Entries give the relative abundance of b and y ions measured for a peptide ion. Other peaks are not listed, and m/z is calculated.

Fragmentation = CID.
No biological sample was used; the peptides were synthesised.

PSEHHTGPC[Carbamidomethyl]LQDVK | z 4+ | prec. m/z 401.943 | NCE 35
#1 147.113	3 (y1)
#2 245.137	5 (y4++)
#3 246.181	18 (y2)
#4 301.679	7 (y5++)
#5 335.140	52 (b9+++)
#6 345.154	2 (b6++)
#7 361.208	29 (y3)
#8 372.835	17 (b10+++)
#9 373.664	7 (b7++)
#10 385.526	2 (y10+++)
#11 415.521	26 (b11+++)
#12 422.191	4 (b8++)
#13 430.221	23 (y7++)
#14 431.212	8 (y11+++)
#15 453.863	49 (b12+++)
#16 474.226	1 (y12+++)
#17 486.886	4 (b13+++)
#18 489.267	73 (y4)
#19 502.206	100 (b9++)
#20 503.237	61 (y13+++)
#21 558.748	17 (b10++)
#22 602.351	30 (y5)
#23 622.777	2 (b11++)
#24 680.291	9 (b12++)

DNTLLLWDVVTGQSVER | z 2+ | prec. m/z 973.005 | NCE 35
#1 304.162	4 (y2)
#2 331.125	2 (b3)
#3 403.230	8 (y3)
#4 444.209	4 (b4)
#5 490.262	37 (y4)
#6 545.280	1 (y10++)
#7 557.293	9 (b5)
#8 618.321	17 (y5)
#9 670.377	17 (b6)
#10 675.342	100 (y6)
#11 776.390	78 (y7)
#12 807.946	2 (y14++)
#13 856.456	17 (b7)
#14 858.470	5 (y15++)
#15 875.458	43 (y8)
#16 1070.552	26 (b9)
#17 1089.553	50 (y10)
#18 1169.620	43 (b10)
#19 1270.668	59 (b11)
#20 1275.633	55 (y11)
#21 1327.689	7 (b12)
#22 1388.717	28 (y12)
#23 1455.748	21 (b13)
#24 1501.801	10 (y13)
#25 1542.780	8 (b14)
#26 1641.848	4 (b15)
#27 1770.891	5 (b16)

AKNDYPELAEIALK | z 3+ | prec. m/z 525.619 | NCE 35
#1 200.139	2 (b2)
#2 260.197	12 (y2)
#3 296.640	3 (b5++)
#4 314.182	1 (b3)
#5 322.703	9 (y6++)
#6 331.234	16 (y3)
#7 345.166	16 (b6++)
#8 379.245	36 (y7++)
#9 409.688	44 (b7++)
#10 429.209	4 (b4)
#11 443.766	4 (y8++)
#12 444.318	18 (y4)
#13 466.230	51 (b8++)
#14 492.292	69 (y9++)
#15 501.748	41 (b9++)
#16 566.269	12 (b10++)
#17 573.361	53 (y5)
#18 592.273	42 (b5)
#19 622.812	10 (b11++)
#20 644.398	100 (y6)
#21 658.330	30 (b12++)
#22 688.359	4 (y12++)
#23 689.325	2 (b6)
#24 714.872	20 (b13++)
#25 752.406	1 (y13++)
#26 757.482	45 (y7)
#27 818.368	29 (b7)
#28 886.524	9 (y8)
#29 931.452	7 (b8)
#30 983.577	3 (y9)
#31 1002.489	2 (b9)

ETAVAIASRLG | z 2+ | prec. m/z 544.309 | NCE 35
#1 189.123	10 (y2)
#2 302.135	4 (b3)
#3 345.224	9 (y3)
#4 393.745	1 (y8++)
#5 401.203	6 (b4)
#6 429.264	4 (y9++)
#7 432.257	21 (y4)
#8 450.251	100 (b9++)
#9 472.240	10 (b5)
#10 479.788	5 (y10++)
#11 503.294	35 (y5)
#12 506.793	65 (b10++)
#13 585.324	13 (b6)
#14 616.378	17 (y6)
#15 656.361	9 (b7)
#16 687.415	23 (y7)
#17 743.393	7 (b8)
#18 786.483	5 (y8)
#19 857.520	4 (y9)
#20 899.495	45 (b9)

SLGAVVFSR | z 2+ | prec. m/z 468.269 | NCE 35
#1 175.119	2 (y1)
#2 201.123	23 (b2)
#3 258.145	10 (b3)
#4 262.151	7 (y2)
#5 329.182	23 (b4)
#6 368.211	2 (y7++)
#7 409.219	30 (y3)
#8 424.753	2 (y8++)
#9 428.250	38 (b5)
#10 508.288	74 (y4)
#11 527.319	15 (b6)
#12 607.356	50 (y5)
#13 674.387	5 (b7)
#14 678.393	6 (y6)
#15 735.415	100 (y7)
#16 761.419	2 (b8)

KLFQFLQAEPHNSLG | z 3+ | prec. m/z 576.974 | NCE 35
#1 242.186	1 (b2)
#2 312.659	3 (y6++)
#3 332.694	1 (b5++)
#4 377.180	2 (y7++)
#5 389.255	12 (b3)
#6 390.198	5 (y4)
#7 412.698	6 (y8++)
#8 453.266	18 (b7++)
#9 476.728	9 (y9++)
#10 488.784	12 (b8++)
#11 517.313	6 (b4)
#12 527.257	2 (y5)
#13 533.270	4 (y10++)
#14 553.306	55 (b9++)
#15 606.804	3 (y11++)
#16 624.310	35 (y6)
#17 664.382	10 (b5)
#18 670.362	2 (b11++)
#19 727.383	3 (b12++)
#20 744.367	3 (y13++)
#21 753.353	9 (y7)
#22 770.899	100 (b13++)
#23 777.466	12 (b6)
#24 824.390	18 (y8)
#25 827.441	37 (b14++)
#26 905.524	5 (b7)
#27 952.448	5 (y9)
#28 976.561	2 (b8)
#29 1105.604	1 (b9)

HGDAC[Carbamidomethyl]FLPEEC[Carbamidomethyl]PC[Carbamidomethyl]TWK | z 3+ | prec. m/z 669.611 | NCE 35
#1 333.192	3 (y2)
#2 344.629	3 (b6++)
#3 346.165	4 (y5++)
#4 401.171	18 (b7++)
#5 426.181	4 (y6++)
#6 434.240	2 (y3)
#7 449.697	3 (b8++)
#8 490.702	2 (y7++)
#9 514.219	1 (b9++)
#10 541.182	6 (b5)
#11 555.223	1 (y8++)
#12 578.740	17 (b10++)
#13 594.270	3 (y4)
#14 603.750	100 (y9++)
#15 658.755	8 (b11++)
#16 660.292	16 (y10++)
#17 688.251	22 (b6)
#18 691.323	14 (y5)
#19 787.297	5 (b13++)
#20 801.335	64 (b7)
#21 837.821	9 (b14++)
#22 851.354	11 (y6)
#23 930.861	11 (b15++)
#24 980.396	3 (y7)
#25 1027.430	3 (b9)
#26 1109.439	1 (y8)
#27 1156.473	2 (b10)
#28 1206.492	23 (y9)
#29 1316.503	2 (b11)

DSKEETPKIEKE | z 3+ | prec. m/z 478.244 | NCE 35
#1 148.060	17 (y1)
#2 276.155	11 (y2)
#3 331.161	6 (b3)
#4 372.219	33 (y6++)
#5 405.198	39 (y3)
#6 422.742	56 (y7++)
#7 460.204	39 (b4)
#8 487.264	17 (y8++)
#9 518.282	17 (y4)
#10 551.785	72 (y9++)
#11 579.288	22 (b10++)
#12 589.246	22 (b5)
#13 615.832	67 (y10++)
#14 643.335	100 (b11++)
#15 646.377	6 (y5)
#16 659.348	11 (y11++)
#17 690.294	17 (b6)
#18 743.430	11 (y6)
#19 1157.568	6 (b10)

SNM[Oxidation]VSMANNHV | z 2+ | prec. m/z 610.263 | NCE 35
#1 202.082	5 (b2)
#2 255.145	2 (y2)
#3 343.158	1 (y6++)
#4 349.118	26 (b3)
#5 369.188	5 (y3)
#6 448.186	25 (b4)
#7 483.231	28 (y4)
#8 509.726	53 (y9++)
#9 535.218	13 (b5)
#10 551.724	22 (b10++)
#11 554.268	38 (y5)
#12 566.747	10 (y10++)
#13 666.259	10 (b6)
#14 685.309	31 (y6)
#15 737.296	12 (b7)
#16 772.341	100 (y7)
#17 851.339	2 (b8)
#18 871.409	40 (y8)
#19 965.382	2 (b9)
#20 1018.444	12 (y9)